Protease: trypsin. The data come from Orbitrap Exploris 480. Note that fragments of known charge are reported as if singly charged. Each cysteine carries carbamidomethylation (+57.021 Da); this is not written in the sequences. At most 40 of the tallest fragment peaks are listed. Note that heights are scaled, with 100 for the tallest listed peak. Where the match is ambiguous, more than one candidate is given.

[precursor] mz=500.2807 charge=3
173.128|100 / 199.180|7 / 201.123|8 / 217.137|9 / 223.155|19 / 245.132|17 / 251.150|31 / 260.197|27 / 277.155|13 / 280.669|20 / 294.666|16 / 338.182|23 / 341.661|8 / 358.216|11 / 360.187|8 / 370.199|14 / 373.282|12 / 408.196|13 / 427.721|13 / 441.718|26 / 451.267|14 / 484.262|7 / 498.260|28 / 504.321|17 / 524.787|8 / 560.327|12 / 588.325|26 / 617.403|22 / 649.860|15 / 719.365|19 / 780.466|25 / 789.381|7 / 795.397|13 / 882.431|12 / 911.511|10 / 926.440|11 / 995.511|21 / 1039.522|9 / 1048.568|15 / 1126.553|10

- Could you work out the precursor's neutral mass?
  The m/z less the proton mass (1.00728), all multiplied by 3, is 1497.820 Da.

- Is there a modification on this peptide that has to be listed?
  No modifications to list.

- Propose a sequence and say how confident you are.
  SLHLHMYLMLLK, 99%

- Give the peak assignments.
  y2 (260.20), y3 (373.28), y4 (504.32), y5 (617.40), y6 (780.47), y7 (911.51), y8 (1048.57), y8 2+ (524.79), y10 2+ (649.86), b2 (201.12), b3 (338.18), b4 (451.27), b5 (588.33), b5 2+ (294.67), b6 (719.37), b6 2+ (360.19), b7 (882.43), b7 2+ (441.72), b8 (995.51), b8 2+ (498.26), b9 (1126.55), a2 (173.13), a5 (560.33), int LM-CO (217.14), int LH-CO (223.16), int LM (245.13), int LH (251.15), int YL (277.16), int LML (358.22), int MYL (408.20)